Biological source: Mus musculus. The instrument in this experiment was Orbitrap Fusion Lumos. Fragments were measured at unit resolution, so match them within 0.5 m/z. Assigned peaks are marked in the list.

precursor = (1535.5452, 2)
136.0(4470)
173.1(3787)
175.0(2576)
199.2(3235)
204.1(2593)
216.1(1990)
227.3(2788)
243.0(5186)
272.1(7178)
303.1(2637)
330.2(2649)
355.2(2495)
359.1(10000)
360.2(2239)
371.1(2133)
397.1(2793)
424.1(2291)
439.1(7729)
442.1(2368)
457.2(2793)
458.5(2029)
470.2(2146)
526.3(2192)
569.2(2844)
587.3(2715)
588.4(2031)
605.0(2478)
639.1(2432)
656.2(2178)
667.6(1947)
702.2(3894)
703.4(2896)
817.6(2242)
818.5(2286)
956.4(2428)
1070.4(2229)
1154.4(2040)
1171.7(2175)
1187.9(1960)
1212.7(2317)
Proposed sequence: none found